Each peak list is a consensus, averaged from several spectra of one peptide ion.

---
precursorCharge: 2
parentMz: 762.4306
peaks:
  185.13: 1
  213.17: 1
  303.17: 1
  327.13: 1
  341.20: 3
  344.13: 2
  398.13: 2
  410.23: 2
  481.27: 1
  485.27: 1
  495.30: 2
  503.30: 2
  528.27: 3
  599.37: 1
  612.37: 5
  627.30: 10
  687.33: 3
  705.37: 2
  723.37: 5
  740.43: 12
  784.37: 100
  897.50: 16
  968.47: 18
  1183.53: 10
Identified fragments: 303.17 is y2 | 503.30 is y4 | 687.33 is y6 | 784.37 is y7 | 897.50 is y8 | 968.47 is y9 | 1183.53 is y11 | 213.17 is b2 | 341.20 is b3 | 627.30 is b6 | 740.43 is b7 | 398.13 is y3-H2O | 485.27 is y4-H2O | 410.23 is b4-H2O | 723.37 is b7-NH3 | 185.13 is a2 | 528.27 is a5 | 599.37 is a6
First choice: LVQSQALPPSSLQR (99%)
Modifications: none
Matched intensity: 93%
Backbone bonds with an ion: 8 of 13

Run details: The sample was taken from Rattus norvegicus. Fragmentation technique: CID. MS2 resolution: low (0.5 m/z tolerance).